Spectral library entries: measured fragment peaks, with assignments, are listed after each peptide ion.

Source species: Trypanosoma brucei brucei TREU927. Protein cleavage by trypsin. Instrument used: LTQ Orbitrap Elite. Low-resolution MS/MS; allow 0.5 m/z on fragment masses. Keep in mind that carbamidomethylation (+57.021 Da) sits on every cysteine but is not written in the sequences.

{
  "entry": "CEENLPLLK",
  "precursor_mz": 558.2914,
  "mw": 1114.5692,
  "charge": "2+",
  "mz": [199.04, 244.35, 260.30, 262.04, 273.13, 290.12, 419.23, 470.35, 471.40, 492.67, 495.12, 510.04, 516.18, 523.07, 533.28, 540.56, 541.44, 543.86, 546.28, 547.39, 549.16, 549.86, 551.99, 583.45, 601.17, 629.30, 630.29, 643.63, 646.33, 690.52, 693.03, 697.46, 698.48, 826.64, 827.52, 856.47, 874.72, 956.68, 969.59, 970.55],
  "height": [1528, 457, 922, 1487, 534, 2316, 1830, 7944, 1865, 616, 790, 713, 457, 520, 755, 1732, 977, 1482, 599, 670, 10000, 4158, 518, 782, 580, 1246, 746, 594, 2563, 497, 677, 2957, 1351, 5098, 2295, 450, 607, 526, 1398, 524],
  "ion": ["", "", "y2", "a2", "b2-NH3", "b2", "b3", "y4", "y4 13C", "", "", "", "b4-NH3", "", "b4", "", "", "", "", "", "p-H2O++", "", "", "y5", "", "b5-NH3", "", "", "b5", "", "", "y6", "y6 13C", "y7", "y7 13C", "b7", "", "", "b8", "b8 13C"]
}
Conf.: secure, 99%

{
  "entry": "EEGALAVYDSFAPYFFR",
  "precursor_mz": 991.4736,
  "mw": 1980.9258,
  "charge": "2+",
  "mz": [369.03, 424.20, 469.29, 482.30, 500.30, 523.33, 553.26, 571.24, 652.31, 670.40, 671.49, 729.43, 730.46, 800.49, 801.46, 815.45, 833.55, 906.51, 947.51, 948.57, 974.47, 975.63, 1034.61, 1035.65, 1146.67, 1149.65, 1150.70, 1164.67, 1182.74, 1183.72, 1235.71, 1253.71, 1254.82, 1312.71, 1313.71, 1411.84, 1412.72, 1482.81, 1484.01, 1595.98],
  "height": [809, 539, 623, 905, 479, 479, 1827, 647, 1096, 1204, 539, 10000, 2839, 4434, 1384, 743, 1006, 509, 1462, 970, 731, 473, 1216, 1174, 647, 2073, 1797, 1061, 1102, 695, 1006, 2839, 1539, 5400, 3342, 1648, 1899, 1294, 1234, 635],
  "ion": ["", "", "y3", "b5-H2O", "b5", "", "b6-H2O", "b6", "b7-H2O", "b7", "b7 13C", "y5", "y5 13C", "y6", "y6 13C", "b8-H2O", "b8", "", "y7", "b9", "", "", "y8", "", "", "y9", "y9 13C", "b11-H2O", "b11", "b11 13C", "b12-H2O", "b12", "b12 13C", "y10", "y10 13C", "y11", "", "y12", "", "y13"]
}
Conf.: secure, 99%

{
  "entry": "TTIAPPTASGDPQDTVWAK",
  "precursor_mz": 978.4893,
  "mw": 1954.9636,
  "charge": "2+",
  "mz": [316.18, 387.31, 404.32, 540.36, 541.35, 604.42, 626.39, 627.46, 682.42, 716.44, 736.87, 753.51, 776.41, 777.27, 785.52, 786.51, 812.29, 821.11, 840.62, 863.58, 944.57, 945.58, 959.68, 960.60, 1116.70, 1117.75, 1203.67, 1204.65, 1274.65, 1275.74, 1472.78, 1552.92, 1569.82, 1570.85],
  "height": [136, 136, 248, 109, 146, 200, 489, 104, 108, 107, 135, 239, 141, 119, 10000, 164, 109, 1059, 104, 243, 784, 287, 103, 203, 266, 102, 444, 189, 280, 111, 276, 243, 1654, 392],
  "ion": ["", "", "y3", "", "", "y5", "", "", "b7", "", "", "b8", "", "", "y15++", "", "", "y16++", "b9", "", "y8", "y8 13C", "", "", "y10", "y10 13C", "y11", "y11 13C", "y12", "y12 13C", "y14", "b16", "y15", "y15 13C"]
}
Conf.: secure, 99%